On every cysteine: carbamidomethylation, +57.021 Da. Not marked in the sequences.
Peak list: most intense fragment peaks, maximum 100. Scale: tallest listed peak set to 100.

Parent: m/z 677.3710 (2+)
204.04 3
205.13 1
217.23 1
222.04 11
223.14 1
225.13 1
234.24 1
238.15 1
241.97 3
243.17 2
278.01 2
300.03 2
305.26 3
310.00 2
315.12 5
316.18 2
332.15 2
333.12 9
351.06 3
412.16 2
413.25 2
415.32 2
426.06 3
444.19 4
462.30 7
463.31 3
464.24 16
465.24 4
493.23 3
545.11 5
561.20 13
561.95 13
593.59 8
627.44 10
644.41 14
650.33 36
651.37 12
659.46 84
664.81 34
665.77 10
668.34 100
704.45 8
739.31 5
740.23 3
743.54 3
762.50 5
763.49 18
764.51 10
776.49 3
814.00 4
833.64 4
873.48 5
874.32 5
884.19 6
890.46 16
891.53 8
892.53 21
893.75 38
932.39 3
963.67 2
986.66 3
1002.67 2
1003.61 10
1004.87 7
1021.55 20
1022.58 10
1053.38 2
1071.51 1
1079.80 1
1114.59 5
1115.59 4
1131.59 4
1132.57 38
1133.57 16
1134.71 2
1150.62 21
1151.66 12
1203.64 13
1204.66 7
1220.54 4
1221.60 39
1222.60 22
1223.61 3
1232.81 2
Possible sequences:
#1 K(+4.03)AEEELGELEAK(+4.03), very strong, 99%
Formula: C57H88[2H]8N14O23
Theoretical neutral mass: 1352.7275 Da
Share of listed intensity explained: 56%
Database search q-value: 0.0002
Protein match: Structural maintenance of chromosomes protein 3 (SMC3, Q9UQE7)
Taxon: Homo sapiens
Observed mass: 1352.727 Da
Peak assignments:
mz,ion
464.24,y4
650.33,y6
763.49,y7
892.53,y8
1021.55,y9
1150.62,y10
1221.60,y11
333.12,b3
462.30,b4
704.45,b6
890.46,b8
1003.61,b9
1132.57,b10
1203.64,b11
315.12,b3-H2O
444.19,b4-H2O
743.54,b7-H2O
873.48,b8-NH3
986.66,b9-NH3
1114.59,b10-H2O
305.26,a3
668.34,parent-H2O(2+)
465.24,y4+i
651.37,y6+i
764.51,y7+i
891.53,b8+i
1022.58,y9+i
1151.66,y10+i
1222.60,y11+i

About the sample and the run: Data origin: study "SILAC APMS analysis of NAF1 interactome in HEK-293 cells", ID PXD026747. The sample analysed here came from Homo sapiens. Experimental condition: strain: Flp-In T-REx 293; material: cells; time: 3 h induction. Digestion of the proteins employed trypsin. Source instrument: LTQ Orbitrap Elite. Fragment masses are of low resolution, good to about 0.5 m/z.